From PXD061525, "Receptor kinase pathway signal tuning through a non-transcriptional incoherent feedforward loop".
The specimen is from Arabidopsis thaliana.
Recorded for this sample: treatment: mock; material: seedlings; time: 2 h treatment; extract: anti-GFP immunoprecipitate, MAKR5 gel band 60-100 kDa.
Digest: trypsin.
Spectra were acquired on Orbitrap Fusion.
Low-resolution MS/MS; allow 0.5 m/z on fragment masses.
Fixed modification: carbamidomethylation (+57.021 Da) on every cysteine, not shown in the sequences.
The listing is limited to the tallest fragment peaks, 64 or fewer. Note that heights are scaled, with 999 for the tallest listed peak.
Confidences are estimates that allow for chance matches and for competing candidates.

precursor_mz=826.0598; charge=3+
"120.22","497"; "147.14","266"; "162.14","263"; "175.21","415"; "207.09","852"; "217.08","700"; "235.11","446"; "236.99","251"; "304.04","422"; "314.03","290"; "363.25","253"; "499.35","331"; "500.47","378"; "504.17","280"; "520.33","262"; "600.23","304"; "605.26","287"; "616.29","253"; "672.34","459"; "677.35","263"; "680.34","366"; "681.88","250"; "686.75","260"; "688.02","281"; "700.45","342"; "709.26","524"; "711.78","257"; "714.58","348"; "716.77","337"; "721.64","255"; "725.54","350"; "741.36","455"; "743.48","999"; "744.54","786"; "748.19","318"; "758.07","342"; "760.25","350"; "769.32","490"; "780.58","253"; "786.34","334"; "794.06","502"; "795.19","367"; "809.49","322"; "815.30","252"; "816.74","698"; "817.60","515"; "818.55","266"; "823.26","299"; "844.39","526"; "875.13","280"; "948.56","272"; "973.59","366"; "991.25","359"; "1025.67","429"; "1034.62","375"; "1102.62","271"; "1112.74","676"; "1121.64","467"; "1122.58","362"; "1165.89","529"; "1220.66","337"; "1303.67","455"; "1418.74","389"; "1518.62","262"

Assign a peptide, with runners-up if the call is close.
FSSSSSFDLTNGGSEETPFPVKR (99%)

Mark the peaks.
imm(F): 120.22
y1: 175.21
a2: 207.09
b2-H2O: 217.08
b2: 235.11
y4: 499.35
b14++: 688.02
y13++: 709.26
y6: 743.48
y21+++: 748.19
y14++: 760.25
y15++ or b16++: 816.74
y7: 844.39
y8: 973.59
y18++: 991.25
y19++: 1034.62
y9: 1102.62
y21++: 1121.64
y12: 1303.67
y14: 1518.62

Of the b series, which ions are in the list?
b2 and b14.

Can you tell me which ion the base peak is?
The peak at m/z 743.48 belongs to y6, i.e. the last 6 residues (PFPVKR), charge 1+.

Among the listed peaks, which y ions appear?
y1, y4, y6, y7, y8, y9, y12, y13, y14, y18, y19 and y21.